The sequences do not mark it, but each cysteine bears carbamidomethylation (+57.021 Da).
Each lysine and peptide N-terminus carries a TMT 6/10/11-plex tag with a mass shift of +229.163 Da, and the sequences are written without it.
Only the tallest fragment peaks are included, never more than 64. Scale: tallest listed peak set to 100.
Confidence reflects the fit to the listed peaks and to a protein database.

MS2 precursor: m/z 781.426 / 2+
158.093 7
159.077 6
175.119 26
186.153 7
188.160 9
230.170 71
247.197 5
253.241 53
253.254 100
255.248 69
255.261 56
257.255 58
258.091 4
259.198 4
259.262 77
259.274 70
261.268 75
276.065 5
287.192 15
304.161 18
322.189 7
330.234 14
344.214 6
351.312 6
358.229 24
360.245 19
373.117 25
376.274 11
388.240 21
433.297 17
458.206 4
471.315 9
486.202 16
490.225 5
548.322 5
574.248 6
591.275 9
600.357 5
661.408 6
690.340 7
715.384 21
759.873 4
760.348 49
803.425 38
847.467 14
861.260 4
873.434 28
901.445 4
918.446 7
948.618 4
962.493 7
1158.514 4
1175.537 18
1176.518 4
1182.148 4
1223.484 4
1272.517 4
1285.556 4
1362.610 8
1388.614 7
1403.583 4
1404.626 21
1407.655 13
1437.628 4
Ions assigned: intact tag = 230.170; b1 = 358.229; b4 = 715.384; y2 = 433.297; a1 = 330.234; y6 = 847.467; y1 = 376.274; b2 = 471.315; y7 = 962.493; y4 = 661.408; b3 = 600.357; y3 = 548.322; b6 = 901.445
Sequences that fit:
#1 QIEN(+0.98)GEIDGK (confidence 0.90)
Calculated monoisotopic mass: 1560.8401 Da
Bond coverage: 8 of 9
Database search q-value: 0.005
Protein: DNA topoisomerase 2-associated protein PAT1 (MGAL_10B027313, A0A8B6HSB1)
Taxon: Mytilus galloprovincialis
Measured neutral mass: 1560.837 Da
Order taken from the database: G5-E6

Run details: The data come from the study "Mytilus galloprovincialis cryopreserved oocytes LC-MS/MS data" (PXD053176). The sample originates from Mytilus galloprovincialis. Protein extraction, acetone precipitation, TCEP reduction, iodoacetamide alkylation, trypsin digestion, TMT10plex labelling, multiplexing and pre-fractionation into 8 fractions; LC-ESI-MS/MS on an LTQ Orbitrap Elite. Enzyme: trypsin. Spectrometer: LTQ Orbitrap Elite.